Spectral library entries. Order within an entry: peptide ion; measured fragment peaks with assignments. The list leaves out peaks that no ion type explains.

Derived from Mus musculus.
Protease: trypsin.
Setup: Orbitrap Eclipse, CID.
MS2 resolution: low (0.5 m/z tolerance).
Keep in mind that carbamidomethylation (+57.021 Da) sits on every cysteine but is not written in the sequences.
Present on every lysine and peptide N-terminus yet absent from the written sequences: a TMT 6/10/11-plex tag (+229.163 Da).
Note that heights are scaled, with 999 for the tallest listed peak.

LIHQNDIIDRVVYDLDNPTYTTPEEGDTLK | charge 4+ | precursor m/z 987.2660
376.3 228 y1
489.5 126 y2
559.5 438 y8^2+
762.3 135 y5
763.4 84 y5 isotope
823.7 148 b12^2+
874.5 164 y6-NH3
910.4 299 b21^3+
955.6 222 y15^2+
1019.1 170 b15^2+
1076.6 140 b16^2+
1081.5 137 b26^3+
1117.5 999 y8
1118.5 363 y8 isotope
1133.9 522 b17^2+
1153.6 303 b28^3+
1191.3 697 b29^3+
1218.5 120 y9
1314.1 141 b20^2+
1319.6 126 y10
1364.9 122 b21^2+
1415.4 324 b22^2+
ID confidence: 0.99

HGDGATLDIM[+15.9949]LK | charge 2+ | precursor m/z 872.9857
376.3 273 y1
539.2 999 b3
667.4 240 b5
668.3 102 b5 isotope
685.4 289 b11^2+
749.4 462 y4
846.5 222 y5-H2O
864.0 958 prec-H2O^2+
996.4 718 b8
997.5 121 b8 isotope
1206.5 712 y9
1207.4 148 y9 isotope
ID confidence: 0.99

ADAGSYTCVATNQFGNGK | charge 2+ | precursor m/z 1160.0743
376.4 161 y1
416.3 862 b2
433.1 244 y2
487.2 247 b3
544.1 113 b4
547.3 220 y3
604.3 567 y4
631.3 382 b5
751.4 512 y5
766.4 106 a6
794.3 428 b6
861.3 120 y6-H2O
862.3 261 y6-NH3
877.2 210 b7-H2O
879.4 339 y6
895.3 469 b7
993.4 711 y7
994.5 136 y7 isotope
1055.4 861 b8
1056.3 127 b8 isotope
1094.5 999 y8
1165.6 154 y9
1225.5 771 b10
1226.7 103 b10 isotope
1264.7 324 y10
1308.5 201 b11-H2O
1326.7 518 b11
1424.6 545 y11
1425.6 102 y11 isotope
1440.4 168 b12
1525.6 641 y12
1568.5 400 b13
1569.5 173 b13 isotope
1688.8 343 y13
1715.5 324 b14
1716.6 101 b14 isotope
1832.6 376 y15
1886.6 502 b16
1887.7 99 b16 isotope
1903.8 901 y16
ID confidence: 0.99

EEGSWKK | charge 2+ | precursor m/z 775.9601
331.3 105 a1
359.2 261 b1
376.3 314 y1
377.4 21 y1 isotope
460.2 210 a2
488.2 432 b2
489.2 20 b2 isotope
503.8 55 y4^2+
532.3 746 y5^2+
545.2 118 b3
596.9 999 y6^2+
604.3 74 a4
632.2 183 b4
733.5 320 y2
734.6 33 y2 isotope
767.0 755 prec-H2O^2+
790.3 68 a5
800.3 44 b5-H2O
818.3 153 b5
919.6 249 y3
1006.5 167 y4
1063.6 807 y5
1064.7 54 y5 isotope
1147.6 48 a6
1175.5 394 b6
1176.5 52 b6 isotope
1192.6 452 y6
1193.7 209 y6 isotope
ID confidence: 0.99